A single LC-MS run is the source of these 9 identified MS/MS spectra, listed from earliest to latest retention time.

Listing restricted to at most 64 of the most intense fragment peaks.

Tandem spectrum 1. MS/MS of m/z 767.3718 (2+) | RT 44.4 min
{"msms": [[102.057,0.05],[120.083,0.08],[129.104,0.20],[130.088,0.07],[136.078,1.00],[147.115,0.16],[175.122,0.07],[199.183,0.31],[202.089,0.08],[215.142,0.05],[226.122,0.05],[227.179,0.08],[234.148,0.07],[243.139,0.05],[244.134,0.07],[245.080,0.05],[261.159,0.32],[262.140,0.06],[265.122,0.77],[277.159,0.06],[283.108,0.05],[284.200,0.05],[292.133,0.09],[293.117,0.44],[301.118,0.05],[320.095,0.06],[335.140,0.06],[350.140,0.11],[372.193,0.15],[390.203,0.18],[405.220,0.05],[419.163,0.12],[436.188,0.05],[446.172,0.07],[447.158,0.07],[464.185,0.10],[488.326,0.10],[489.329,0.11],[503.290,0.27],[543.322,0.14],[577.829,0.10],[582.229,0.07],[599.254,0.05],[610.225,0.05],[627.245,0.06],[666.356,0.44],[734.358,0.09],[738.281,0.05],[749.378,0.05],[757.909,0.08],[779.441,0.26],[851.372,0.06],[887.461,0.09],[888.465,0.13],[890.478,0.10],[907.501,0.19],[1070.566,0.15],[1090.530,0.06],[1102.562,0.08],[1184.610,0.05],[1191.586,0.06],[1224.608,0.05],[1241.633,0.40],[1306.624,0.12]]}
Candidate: YEGNYQIYLENK
Confidence: 90%
Runners-up: none in contention
Chemical formula: C70H100N16O23 | Matched intensity: 73% | Bond coverage: 10 of 11
Fragment assignments:
  136.078 imm(Y)
  265.122 a2
  293.117 b2
  666.356 y5
  1241.633 y10
  261.159 y2
  503.290 y4
  779.441 y6
  129.104 y1-H2O
  907.501 y7
  390.203 y3
  147.115 y1
  372.193 y3-H2O
  1070.566 y8
  350.140 b3
  464.185 b4
  890.478 y7-NH3
  292.133 int. YQ
  130.088 y1-NH3
  446.172 b4-H2O
  447.158 b4-NH3
  244.134 y2-NH3
  627.245 b5
  335.140 int. GNY
  277.159 int. IY
  851.372 b7-NH3
  102.057 imm(E)
  1224.608 y10-NH3
  738.281 b6-NH3
  243.139 int. LE
  599.254 a5
  1184.610 y9
  283.108 int. EGN-H2O
  436.188 a4
  301.118 int. EGN
  405.220 int. YQI
  610.225 b5-NH3
  215.142 int. LE-CO

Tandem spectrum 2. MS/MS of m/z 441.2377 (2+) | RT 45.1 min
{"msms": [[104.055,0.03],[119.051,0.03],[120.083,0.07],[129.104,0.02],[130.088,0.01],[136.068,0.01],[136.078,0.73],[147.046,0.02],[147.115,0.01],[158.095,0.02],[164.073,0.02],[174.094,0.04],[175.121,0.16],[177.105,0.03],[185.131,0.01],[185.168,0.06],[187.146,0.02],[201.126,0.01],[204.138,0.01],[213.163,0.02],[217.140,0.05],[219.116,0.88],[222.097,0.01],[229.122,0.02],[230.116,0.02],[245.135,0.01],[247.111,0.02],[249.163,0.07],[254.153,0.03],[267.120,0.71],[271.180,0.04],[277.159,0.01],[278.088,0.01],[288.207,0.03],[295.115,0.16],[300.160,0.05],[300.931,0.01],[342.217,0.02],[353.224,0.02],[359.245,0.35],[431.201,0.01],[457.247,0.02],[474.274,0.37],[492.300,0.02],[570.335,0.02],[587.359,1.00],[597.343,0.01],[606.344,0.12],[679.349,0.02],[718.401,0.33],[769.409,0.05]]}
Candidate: YMIDALR
Confidence: 99%
Runners-up: none in contention
Chemical formula: C39H64N10O11S | Matched intensity: 71% | Bond coverage: 6 of 6
Fragment assignments:
  587.359 y5
  136.078 imm(Y)
  267.120 a2
  474.274 y4
  359.245 y3
  718.401 y6
  175.121 y1
  295.115 b2
  217.140 int. MI-CO
  300.160 int. IDA
  271.180 y2-NH3
  104.055 imm(M)
  288.207 y2
  158.095 y1-NH3
  457.247 y4-NH3
  342.217 y3-NH3
  229.122 int. ID
  570.335 y5-NH3
  185.131 int. AL
  201.126 int. ID-CO
  245.135 int. MI
  431.201 int. MIDA

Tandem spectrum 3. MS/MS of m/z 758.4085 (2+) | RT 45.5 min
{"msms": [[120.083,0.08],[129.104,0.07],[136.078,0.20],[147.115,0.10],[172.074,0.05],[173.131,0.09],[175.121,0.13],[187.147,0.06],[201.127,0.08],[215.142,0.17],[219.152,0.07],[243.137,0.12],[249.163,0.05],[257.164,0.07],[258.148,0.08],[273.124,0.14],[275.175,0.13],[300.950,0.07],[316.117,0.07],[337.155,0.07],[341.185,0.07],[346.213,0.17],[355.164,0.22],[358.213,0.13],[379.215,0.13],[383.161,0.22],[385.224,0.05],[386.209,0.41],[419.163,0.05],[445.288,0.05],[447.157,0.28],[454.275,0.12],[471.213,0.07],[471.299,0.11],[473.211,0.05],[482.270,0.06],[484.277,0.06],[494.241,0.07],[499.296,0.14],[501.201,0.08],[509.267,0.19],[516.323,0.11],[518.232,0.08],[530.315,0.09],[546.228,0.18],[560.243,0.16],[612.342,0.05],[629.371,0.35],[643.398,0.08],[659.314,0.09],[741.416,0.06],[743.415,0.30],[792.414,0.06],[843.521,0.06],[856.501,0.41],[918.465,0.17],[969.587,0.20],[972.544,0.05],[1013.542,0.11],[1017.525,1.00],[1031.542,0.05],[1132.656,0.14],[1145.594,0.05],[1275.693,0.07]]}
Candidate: ITGNIPQQAVDFGR
Confidence: 99%
Runners-up: none in contention
Chemical formula: C66H106N20O21 | Matched intensity: 34% | Bond coverage: 7 of 13
Fragment assignments:
  1017.525 y9
  386.209 b4
  509.267 y9(2+)
  215.142 b2
  273.124 int. TGN
  499.296 b5
  175.121 y1
  358.213 a4
  379.215 y3
  471.299 a5
  120.083 imm(F)
  494.241 y4
  792.414 y7
  187.147 a2
  482.270 b5-NH3

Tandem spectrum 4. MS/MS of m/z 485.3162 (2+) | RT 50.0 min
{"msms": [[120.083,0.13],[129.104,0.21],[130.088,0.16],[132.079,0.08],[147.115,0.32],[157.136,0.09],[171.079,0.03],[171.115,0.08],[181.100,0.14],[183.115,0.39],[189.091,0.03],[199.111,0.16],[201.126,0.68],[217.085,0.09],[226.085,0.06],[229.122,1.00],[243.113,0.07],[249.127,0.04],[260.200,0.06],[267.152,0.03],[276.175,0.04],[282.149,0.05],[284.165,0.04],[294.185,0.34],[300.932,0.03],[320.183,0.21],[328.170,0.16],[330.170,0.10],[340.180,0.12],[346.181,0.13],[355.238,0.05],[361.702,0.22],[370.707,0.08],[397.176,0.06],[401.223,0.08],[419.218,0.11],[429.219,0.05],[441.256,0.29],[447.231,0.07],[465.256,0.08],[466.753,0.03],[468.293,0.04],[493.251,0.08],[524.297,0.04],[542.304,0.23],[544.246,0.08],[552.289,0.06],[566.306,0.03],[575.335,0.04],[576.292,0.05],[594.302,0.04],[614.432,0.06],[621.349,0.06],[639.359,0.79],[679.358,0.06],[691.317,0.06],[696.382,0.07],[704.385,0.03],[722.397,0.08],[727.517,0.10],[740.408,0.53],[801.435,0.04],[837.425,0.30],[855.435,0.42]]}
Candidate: NQLQLLIK
Confidence: 90%
Runners-up: none in contention
Chemical formula: C44H80N12O12 | Matched intensity: 11% | Bond coverage: 4 of 7
Fragment assignments:
  147.115 y1
  129.104 y1-H2O
  130.088 y1-NH3
  727.517 y6
  243.113 b2
  260.200 y2
  614.432 y5
  226.085 b2-NH3

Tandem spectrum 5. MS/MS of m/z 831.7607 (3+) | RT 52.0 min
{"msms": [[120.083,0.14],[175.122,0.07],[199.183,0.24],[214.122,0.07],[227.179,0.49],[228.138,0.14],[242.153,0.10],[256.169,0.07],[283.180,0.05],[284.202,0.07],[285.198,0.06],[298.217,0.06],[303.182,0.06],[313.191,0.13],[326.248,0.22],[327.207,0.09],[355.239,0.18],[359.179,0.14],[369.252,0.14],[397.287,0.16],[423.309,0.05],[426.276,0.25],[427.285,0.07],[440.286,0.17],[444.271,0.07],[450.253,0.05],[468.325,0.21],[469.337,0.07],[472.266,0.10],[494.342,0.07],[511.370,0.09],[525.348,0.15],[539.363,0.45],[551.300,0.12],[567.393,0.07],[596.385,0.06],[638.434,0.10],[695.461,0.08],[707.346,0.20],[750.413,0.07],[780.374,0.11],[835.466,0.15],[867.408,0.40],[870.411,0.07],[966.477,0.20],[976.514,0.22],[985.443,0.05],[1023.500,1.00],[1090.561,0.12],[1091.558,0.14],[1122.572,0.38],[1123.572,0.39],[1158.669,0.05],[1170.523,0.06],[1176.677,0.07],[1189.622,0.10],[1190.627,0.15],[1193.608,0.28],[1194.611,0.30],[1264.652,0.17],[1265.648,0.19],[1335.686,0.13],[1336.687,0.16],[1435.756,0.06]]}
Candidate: IIAIHPETTTVFGQDYPSNDFK
Confidence: 90%
Runners-up: none in contention
Chemical formula: C114H169N27O36 | Matched intensity: 14% | Bond coverage: 7 of 21
Fragment assignments:
  227.179 b2
  199.183 a2
  707.346 y6
  120.083 imm(F)
  870.411 y7
  1176.677 b11
  298.217 b3
  1170.523 y10
  985.443 y8
  1158.669 b11-H2O
Probably mixed in: LLVAAAVGVSNDTFQR (2+), giving y1 175.122, y2 303.182, b3 326.248, b4 397.287, y3 450.253, b5 468.325, b6 539.363, y4 551.300, b7 638.434, y6 780.374, y7 867.408, y8 966.477, y9 1023.500, y10 1122.572, y11 1193.608, y12 1264.652, y13 1335.686

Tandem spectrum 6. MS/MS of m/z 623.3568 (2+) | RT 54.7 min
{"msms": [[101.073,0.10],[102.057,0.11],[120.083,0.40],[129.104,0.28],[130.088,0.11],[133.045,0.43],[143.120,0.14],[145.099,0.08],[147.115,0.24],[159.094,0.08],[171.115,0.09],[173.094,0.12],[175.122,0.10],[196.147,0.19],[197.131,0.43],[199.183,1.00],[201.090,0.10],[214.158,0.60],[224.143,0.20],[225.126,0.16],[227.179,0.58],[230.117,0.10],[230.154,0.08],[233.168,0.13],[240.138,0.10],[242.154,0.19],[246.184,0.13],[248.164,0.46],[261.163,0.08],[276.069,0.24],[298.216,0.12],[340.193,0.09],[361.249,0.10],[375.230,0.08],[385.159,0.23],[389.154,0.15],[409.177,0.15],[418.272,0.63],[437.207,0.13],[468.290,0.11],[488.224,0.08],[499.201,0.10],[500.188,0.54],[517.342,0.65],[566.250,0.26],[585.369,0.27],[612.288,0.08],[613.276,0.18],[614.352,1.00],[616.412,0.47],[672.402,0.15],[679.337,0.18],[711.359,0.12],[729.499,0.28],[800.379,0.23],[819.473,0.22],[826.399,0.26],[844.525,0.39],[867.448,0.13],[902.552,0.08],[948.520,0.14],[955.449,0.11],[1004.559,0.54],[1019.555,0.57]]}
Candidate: QLC[Carbamidomethyl]DLVVGLTK
Confidence: 99%
Runners-up: none in contention
Chemical formula: C54H96N14O17S | Matched intensity: 57% | Bond coverage: 9 of 10
Fragment assignments:
  614.352 precursor-H2O(2+)
  517.342 y5
  418.272 y4
  214.158 a2
  1004.559 y9
  500.188 b4-NH3
  616.412 y6
  248.164 y2
  133.045 imm(C(cam))
  844.525 y8
  729.499 y7
  129.104 y1-H2O
  276.069 int. C[Carbamidomethyl]D
  147.115 y1
  385.159 b3-NH3
  224.143 b2-H2O
  242.154 b2
  613.276 b5-NH3
  225.126 b2-NH3
  389.154 int. LC[Carbamidomethyl]D
  143.120 int. GL-CO
  867.448 b8-H2O
  711.359 b6-H2O
  130.088 y1-NH3
  499.201 b4-H2O
  361.249 y3
  101.073 a1
  171.115 int. GL
  488.224 int. C[Carbamidomethyl]DLV
  612.288 b5-H2O
  230.154 y2-H2O
Probably mixed in: LTNHGYNIEFIEMMR (3+), giving y1 175.122, y3 437.207, y4 566.250, y5 679.337, b7 800.379, y7 955.449

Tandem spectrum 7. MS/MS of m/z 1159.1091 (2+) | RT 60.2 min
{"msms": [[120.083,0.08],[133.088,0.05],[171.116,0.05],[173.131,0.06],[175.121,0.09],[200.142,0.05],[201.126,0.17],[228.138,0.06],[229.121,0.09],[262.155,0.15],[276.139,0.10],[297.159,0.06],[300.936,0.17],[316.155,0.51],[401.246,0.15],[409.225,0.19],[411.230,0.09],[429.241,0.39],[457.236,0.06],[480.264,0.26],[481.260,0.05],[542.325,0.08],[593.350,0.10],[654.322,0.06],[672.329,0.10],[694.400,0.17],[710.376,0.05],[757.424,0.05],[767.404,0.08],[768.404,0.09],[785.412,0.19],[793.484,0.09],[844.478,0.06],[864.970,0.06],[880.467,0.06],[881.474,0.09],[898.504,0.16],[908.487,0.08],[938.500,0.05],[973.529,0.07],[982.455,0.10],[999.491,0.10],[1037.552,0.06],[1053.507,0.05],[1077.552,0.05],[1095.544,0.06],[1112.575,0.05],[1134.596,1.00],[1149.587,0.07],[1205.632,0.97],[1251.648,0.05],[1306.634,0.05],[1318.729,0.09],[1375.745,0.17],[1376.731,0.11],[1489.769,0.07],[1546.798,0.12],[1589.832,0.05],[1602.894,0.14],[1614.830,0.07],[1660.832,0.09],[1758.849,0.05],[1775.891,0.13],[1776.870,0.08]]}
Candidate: SIDIIDNGNGIAPEDVTLAFSR
Confidence: 99%
Runners-up: none in contention
Chemical formula: C100H161N27O36 | Matched intensity: 69% | Bond coverage: 18 of 21
Fragment assignments:
  1134.596 y10
  1205.632 y11
  316.155 b3
  429.241 b4
  480.264 y4
  409.225 y3
  201.126 b2
  694.400 y6
  1375.745 y13
  262.155 y2
  401.246 a4
  1775.891 y17
  1546.798 y15
  982.455 b10-NH3
  999.491 b10
  593.350 y5
  1318.729 y12
  229.121 int. ID
  175.121 y1
  411.230 b4-H2O
  120.083 imm(F)
  908.487 y8
  542.325 b5
  1489.769 y14
  173.131 a2
  1095.544 b11-NH3
  457.236 int. DIID
  1037.552 y9
  1758.849 y17-NH3
  1112.575 b11
  171.116 int. GI

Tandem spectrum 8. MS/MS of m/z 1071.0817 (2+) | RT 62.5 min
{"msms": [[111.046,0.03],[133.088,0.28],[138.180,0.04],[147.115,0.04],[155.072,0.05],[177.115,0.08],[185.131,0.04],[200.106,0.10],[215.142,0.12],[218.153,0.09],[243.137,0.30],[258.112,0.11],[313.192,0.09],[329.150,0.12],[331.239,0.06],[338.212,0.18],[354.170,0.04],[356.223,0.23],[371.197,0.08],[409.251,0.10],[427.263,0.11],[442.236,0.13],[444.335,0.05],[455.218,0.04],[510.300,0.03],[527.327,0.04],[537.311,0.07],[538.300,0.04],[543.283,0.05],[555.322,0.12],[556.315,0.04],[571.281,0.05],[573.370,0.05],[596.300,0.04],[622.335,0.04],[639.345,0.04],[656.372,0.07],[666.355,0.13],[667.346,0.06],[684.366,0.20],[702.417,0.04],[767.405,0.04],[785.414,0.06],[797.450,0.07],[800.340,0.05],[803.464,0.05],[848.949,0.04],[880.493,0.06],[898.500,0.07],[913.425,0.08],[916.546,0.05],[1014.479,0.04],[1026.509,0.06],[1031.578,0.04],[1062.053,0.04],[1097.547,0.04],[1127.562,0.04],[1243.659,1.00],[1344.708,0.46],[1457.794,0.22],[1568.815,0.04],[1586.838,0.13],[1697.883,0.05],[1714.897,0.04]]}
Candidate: ELLAQELTPDDLTEELIAK
Confidence: 99%
Runners-up: none in contention
Chemical formula: C94H157N21O35 | Matched intensity: 79% | Bond coverage: 15 of 18
Fragment assignments:
  1243.659 y11
  1344.708 y12
  243.137 b2
  356.223 b3
  1457.794 y13
  684.366 b6
  338.212 b3-H2O
  1586.838 y14
  442.236 int. LAQE
  666.355 b6-H2O
  215.142 a2
  555.322 b5
  329.150 int. AQE
  258.112 int. QE
  427.263 b4
  200.106 int. AQ
  409.251 b4-H2O
  218.153 y2
  313.192 int. LAQ
  371.197 int. QEL
  898.500 b8
  656.372 a6
  797.450 b7
  537.311 b5-H2O
  880.493 b8-H2O
  785.414 y14-NH3(2+)
  331.239 y3
  1697.883 y15-NH3
  803.464 y7
  916.546 y8
  573.370 y5
  1031.578 y9
  1568.815 y14-H2O
  538.300 b5-NH3
  622.335 y11(2+)
  185.131 int. LA
  848.949 y15-H2O(2+)
  702.417 y6
  1714.897 y15
  147.115 y1
  527.327 a5

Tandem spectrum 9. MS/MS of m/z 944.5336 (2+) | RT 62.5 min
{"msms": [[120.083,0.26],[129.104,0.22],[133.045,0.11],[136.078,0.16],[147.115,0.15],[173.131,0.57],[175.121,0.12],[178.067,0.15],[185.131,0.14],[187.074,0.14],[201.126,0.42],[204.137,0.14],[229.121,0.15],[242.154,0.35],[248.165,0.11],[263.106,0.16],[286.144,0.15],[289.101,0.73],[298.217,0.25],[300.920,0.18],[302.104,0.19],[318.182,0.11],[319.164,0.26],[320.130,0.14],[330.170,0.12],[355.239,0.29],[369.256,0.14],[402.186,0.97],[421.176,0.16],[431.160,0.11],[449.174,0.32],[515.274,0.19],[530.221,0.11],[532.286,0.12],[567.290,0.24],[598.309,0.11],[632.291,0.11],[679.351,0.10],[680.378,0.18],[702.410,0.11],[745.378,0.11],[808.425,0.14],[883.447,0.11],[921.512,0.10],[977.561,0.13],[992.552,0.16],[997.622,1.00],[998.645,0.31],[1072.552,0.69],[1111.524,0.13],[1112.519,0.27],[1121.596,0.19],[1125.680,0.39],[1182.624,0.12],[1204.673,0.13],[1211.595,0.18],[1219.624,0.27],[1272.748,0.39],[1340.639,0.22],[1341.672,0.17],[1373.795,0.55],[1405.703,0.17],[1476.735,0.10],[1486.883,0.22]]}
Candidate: C[Carbamidomethyl]QLLTFQPLATEVLVR
Confidence: 90%
Runners-up: none in contention
Chemical formula: C85H142N22O24S | Matched intensity: 37% | Bond coverage: 7 of 15
Fragment assignments:
  997.622 y9
  402.186 b3
  289.101 b2
  1373.795 y12
  1125.680 y10
  1272.748 y11
  355.239 int. QLL
  120.083 imm(F)
  1486.883 y13
  515.274 b4
  330.170 int. TEV
  175.121 y1
  598.309 b5-H2O
  745.378 b6-H2O
  133.045 a1

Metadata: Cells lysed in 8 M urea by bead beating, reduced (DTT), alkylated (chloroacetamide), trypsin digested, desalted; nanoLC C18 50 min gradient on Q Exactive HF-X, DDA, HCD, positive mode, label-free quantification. Recorded for this sample: material: bacterial cells; medium: meat simulation medium; time: exponential growth phase. Protease used: trypsin. The mass spectrometer used was Q Exactive HF-X, with HCD as the fragmentation method.